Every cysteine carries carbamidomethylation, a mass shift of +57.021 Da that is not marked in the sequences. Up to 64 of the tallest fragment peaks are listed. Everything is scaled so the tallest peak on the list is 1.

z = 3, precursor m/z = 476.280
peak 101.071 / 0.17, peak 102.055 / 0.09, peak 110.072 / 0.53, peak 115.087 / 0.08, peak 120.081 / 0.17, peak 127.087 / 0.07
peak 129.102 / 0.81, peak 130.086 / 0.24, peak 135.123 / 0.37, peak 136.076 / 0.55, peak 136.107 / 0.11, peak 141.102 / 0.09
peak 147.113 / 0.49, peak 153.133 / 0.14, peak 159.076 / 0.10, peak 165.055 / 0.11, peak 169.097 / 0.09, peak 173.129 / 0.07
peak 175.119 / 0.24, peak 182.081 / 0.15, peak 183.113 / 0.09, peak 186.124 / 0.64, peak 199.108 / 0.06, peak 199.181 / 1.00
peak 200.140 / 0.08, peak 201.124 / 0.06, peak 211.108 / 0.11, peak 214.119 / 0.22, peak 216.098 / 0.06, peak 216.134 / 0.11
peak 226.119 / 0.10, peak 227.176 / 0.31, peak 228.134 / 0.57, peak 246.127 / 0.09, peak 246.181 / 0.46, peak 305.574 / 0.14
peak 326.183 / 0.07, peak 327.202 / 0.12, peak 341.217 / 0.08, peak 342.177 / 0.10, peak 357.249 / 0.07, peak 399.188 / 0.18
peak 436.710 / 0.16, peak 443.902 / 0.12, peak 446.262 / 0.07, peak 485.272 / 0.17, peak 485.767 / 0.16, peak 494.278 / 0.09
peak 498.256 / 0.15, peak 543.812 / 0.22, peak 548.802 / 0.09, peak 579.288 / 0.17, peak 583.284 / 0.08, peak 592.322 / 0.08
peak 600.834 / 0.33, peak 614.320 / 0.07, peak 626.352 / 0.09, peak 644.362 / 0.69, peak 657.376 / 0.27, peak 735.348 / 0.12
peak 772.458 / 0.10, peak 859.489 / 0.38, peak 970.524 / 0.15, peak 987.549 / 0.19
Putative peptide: ILNVQSKPTAEVK (firm, 99%)
Modified residues: none; Elemental formula: C63H111N17O20; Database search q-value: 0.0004; From protein: Titin (Ttn, A2ASS6); Location: 34183-34195; Taxon: Mus musculus; Observed mass: 1425.818 Da; Peptide ends: one end was not made by the enzyme; Order not shown by the fragments: P8-T9, A10-E11
Explained peaks:
147.113	y1
246.181	y2
446.262	y4
644.362	y6
772.458	y7
859.489	y8
987.549	y9
494.278	y9++
543.812	y10++
600.834	y11++
657.376	y12++
227.176	b2
341.217	b3
129.102	y1-H2O
130.086	y1-NH3
626.352	y6-H2O
970.524	y9-NH3
485.272	y9-H2O++
485.767	y9-NH3++
592.322	y11-NH3++
199.181	a2
186.124	NV-CO internal
199.108	PT internal
200.140	LN-CO internal
214.119	NV internal
216.098	QS internal
216.134	SK internal
228.134	LN internal
327.202	LNV internal
342.177	NVQ internal
399.188	PTAE internal
498.256	PTAEV internal
101.071	Imm-Q
102.055	Imm-E

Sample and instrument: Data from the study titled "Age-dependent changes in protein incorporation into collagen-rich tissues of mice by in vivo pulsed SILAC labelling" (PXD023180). The origin of the sample is Mus musculus. The peptides result from digestion with trypsin. Fragmentation technique: HCD.